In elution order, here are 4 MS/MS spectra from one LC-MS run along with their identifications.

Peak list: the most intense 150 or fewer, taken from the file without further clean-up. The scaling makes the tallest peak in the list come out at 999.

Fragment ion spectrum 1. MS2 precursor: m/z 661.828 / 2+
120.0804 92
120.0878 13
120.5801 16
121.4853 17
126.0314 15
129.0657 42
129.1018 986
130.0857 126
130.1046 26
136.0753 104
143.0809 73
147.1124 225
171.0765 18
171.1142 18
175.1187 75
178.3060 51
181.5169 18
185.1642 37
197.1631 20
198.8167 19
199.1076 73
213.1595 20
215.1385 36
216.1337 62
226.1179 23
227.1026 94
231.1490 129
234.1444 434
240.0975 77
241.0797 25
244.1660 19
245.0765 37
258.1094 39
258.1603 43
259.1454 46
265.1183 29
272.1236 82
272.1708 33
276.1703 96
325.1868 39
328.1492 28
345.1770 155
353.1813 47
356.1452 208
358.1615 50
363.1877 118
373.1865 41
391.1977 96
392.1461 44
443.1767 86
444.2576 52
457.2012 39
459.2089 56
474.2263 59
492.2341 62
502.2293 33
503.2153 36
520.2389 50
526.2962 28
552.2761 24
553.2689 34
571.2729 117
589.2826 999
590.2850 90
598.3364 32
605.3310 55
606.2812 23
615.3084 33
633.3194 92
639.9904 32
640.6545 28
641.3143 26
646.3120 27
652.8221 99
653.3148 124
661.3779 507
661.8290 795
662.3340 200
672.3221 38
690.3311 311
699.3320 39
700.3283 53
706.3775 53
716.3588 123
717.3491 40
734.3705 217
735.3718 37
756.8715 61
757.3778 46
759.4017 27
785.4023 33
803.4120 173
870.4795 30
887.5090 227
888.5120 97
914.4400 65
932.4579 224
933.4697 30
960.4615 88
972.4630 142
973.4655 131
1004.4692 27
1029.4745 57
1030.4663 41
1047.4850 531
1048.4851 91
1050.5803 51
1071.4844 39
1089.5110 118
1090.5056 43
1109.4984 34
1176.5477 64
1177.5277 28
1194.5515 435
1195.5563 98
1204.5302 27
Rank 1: KFDELTPEESK
Match probability: 0.99
Fragment ions: 147.1124 = y1 | 234.1444 = y2 | 363.1877 = y3 | 492.2341 = y4 | 589.2826 = y5 | 690.3311 = y6 | 803.4120 = y7 | 932.4579 = y8 | 1047.4850 = y9 | 1194.5515 = y10 | 276.1703 = b2 | 391.1977 = b3 | 520.2389 = b4 | 633.3194 = b5 | 734.3705 = b6 | 960.4615 = b8 | 1089.5110 = b9 | 1176.5477 = b10 | 129.1018 = y1-H2O | 130.0857 = y1-NH3 | 216.1337 = y2-H2O | 345.1770 = y3-H2O | 571.2729 = y5-H2O | 672.3221 = y6-H2O | 785.4023 = y7-H2O | 914.4400 = y8-H2O | 1029.4745 = y9-H2O | 1177.5277 = y10-NH3 | 258.1603 = b2-H2O | 259.1454 = b2-NH3 | 373.1865 = b3-H2O | 502.2293 = b4-H2O | 503.2153 = b4-NH3 | 615.3084 = b5-H2O | 716.3588 = b6-H2O | 717.3491 = b6-NH3 | 605.3310 = a5 | 706.3775 = a6 | 652.8221 = precursor-H2O++ | 653.3148 = precursor-NH3++ | 661.8290 = precursor++ | 171.1142 = int TP-CO | 199.1076 = int TP | 215.1385 = int LT | 227.1026 = int PE | 245.0765 = int DE | 328.1492 = int TPE | 356.1452 = int PEE | 358.1615 = int DEL | 392.1461 = int FDE | 443.1767 = int PEES | 459.2089 = int DELT | 120.0804 = imm F | 130.1046 = y1-H2O M+1 | 590.2850 = y5 M+1 | 662.3340 = precursor++ M+1 | 735.3718 = b6 M+1 | 1048.4851 = y9 M+1 | 1090.5056 = b9 M+1 | 1195.5563 = y10 M+1

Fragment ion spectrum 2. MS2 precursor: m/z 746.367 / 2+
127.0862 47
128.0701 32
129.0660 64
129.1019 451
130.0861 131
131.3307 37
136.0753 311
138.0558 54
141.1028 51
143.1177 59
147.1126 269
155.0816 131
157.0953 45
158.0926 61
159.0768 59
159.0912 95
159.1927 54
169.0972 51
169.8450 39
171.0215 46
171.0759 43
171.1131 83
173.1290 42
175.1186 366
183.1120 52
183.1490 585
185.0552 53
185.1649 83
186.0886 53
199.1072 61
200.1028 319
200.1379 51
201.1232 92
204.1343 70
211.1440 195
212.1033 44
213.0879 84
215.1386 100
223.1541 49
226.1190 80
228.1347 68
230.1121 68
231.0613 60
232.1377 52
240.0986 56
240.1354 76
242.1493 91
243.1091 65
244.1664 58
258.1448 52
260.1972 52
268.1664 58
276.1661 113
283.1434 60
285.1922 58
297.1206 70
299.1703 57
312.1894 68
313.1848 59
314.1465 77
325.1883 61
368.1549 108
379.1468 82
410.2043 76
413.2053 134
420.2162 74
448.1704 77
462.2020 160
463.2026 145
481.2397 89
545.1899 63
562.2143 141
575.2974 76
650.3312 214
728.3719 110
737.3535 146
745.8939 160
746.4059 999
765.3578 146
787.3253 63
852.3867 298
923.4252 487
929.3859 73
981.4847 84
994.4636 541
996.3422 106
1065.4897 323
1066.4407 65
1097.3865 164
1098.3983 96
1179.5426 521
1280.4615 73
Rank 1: GAALNAAASDMVSASR
Match probability: 0.99
Fragment ions: 175.1186 = y1 | 420.2162 = y4 | 650.3312 = y6 | 765.3578 = y7 | 852.3867 = y8 | 923.4252 = y9 | 994.4636 = y10 | 1065.4897 = y11 | 1179.5426 = y12 | 129.0660 = b2 | 200.1028 = b3 | 313.1848 = b4 | 158.0926 = y1-NH3 | 410.2043 = b5-NH3 | 481.2397 = b6-NH3 | 285.1922 = a4 | 737.3535 = precursor-H2O++ | 212.1033 = int AAS-H2O | 230.1121 = int AAS | 240.1354 = int VSA-H2O | 258.1448 = int VSA | 299.1703 = int ALN

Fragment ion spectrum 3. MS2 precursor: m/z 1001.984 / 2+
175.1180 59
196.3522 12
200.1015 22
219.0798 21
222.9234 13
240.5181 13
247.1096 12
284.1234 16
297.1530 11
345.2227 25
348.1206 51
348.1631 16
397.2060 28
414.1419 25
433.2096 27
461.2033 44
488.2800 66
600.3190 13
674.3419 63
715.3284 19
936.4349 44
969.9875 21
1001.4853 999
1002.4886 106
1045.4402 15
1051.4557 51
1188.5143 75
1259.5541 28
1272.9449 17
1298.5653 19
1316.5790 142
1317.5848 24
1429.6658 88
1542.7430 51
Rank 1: AM[Oxidation]EIILGAHDFDADLAER
Match probability: 0.99
Fragment ions: 175.1180 = y1 | 488.2800 = y4 | 674.3419 = y6 | 936.4349 = y8 | 1051.4557 = y9 | 1188.5143 = y10 | 1259.5541 = y11 | 1316.5790 = y12 | 1429.6658 = y13 | 715.3284 = y13++ | 1542.7430 = y14 | 219.0798 = b2 | 348.1206 = b3 | 461.2033 = b4 | 1298.5653 = y12-H2O | 284.1234 = b3-CH4SO | 397.2060 = b4-CH4SO | 433.2096 = a4 | 1317.5848 = y12 M+1

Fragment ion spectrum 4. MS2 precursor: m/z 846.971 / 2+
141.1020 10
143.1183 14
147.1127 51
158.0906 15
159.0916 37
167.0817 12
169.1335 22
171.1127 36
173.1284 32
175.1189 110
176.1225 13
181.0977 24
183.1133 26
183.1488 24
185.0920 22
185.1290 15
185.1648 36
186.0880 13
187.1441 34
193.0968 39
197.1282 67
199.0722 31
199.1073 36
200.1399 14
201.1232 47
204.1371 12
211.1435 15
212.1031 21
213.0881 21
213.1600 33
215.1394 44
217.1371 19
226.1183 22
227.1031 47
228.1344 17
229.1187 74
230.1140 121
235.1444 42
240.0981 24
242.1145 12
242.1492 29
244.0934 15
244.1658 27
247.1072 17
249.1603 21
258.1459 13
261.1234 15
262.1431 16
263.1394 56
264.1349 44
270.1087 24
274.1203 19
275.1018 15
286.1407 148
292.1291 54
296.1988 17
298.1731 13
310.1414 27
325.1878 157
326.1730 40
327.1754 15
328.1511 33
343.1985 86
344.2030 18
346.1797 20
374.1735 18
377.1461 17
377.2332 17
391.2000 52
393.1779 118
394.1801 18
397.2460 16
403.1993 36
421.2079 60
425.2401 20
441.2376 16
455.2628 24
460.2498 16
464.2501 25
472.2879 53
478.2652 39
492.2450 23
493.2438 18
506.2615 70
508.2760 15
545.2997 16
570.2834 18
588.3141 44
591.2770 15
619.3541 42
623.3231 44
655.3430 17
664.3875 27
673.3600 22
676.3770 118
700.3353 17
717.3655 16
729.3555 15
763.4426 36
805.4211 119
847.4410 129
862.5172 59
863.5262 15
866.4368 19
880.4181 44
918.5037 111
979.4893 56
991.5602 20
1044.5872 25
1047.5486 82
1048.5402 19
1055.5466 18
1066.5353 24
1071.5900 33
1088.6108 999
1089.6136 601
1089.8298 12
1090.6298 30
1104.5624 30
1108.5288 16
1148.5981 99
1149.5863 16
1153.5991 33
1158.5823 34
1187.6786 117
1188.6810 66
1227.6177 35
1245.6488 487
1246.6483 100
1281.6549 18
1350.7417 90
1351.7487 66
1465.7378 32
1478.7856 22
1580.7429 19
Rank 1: ITQYVPEVVTFIQR
Match probability: 0.99
Fragment ions: 175.1189 = y1 | 763.4426 = y6 | 862.5172 = y7 | 991.5602 = y8 | 1088.6108 = y9 | 1187.6786 = y10 | 1350.7417 = y11 | 215.1394 = b2 | 343.1985 = b3 | 506.2615 = b4 | 158.0906 = y1-NH3 | 1071.5900 = y9-NH3 | 197.1282 = b2-H2O | 325.1878 = b3-H2O | 326.1730 = b3-NH3 | 187.1441 = a2 | 478.2652 = a4 | 391.2000 = int QYV | 393.1779 = int TQY | 425.2401 = int VPEV | 492.2450 = int TQYV | 673.3600 = int PEVVTF | 176.1225 = y1 M+1 | 327.1754 = b3-NH3 M+1 | 344.2030 = b3 M+1 | 394.1801 = int TQY M+1 | 863.5262 = y7 M+1 | 1089.6136 = y9 M+1 | 1188.6810 = y10 M+1 | 1351.7487 = y11 M+1

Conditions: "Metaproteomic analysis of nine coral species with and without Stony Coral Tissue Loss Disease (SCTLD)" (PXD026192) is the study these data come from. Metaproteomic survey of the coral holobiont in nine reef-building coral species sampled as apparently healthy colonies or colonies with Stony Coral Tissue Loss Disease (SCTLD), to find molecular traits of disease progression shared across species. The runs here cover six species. Sample conditions: organism: Meandrina meandrites; material: coral nubbin (tissue with skeleton). Peptides were generated by digestion with trypsin. Instrument = Orbitrap Fusion Lumos.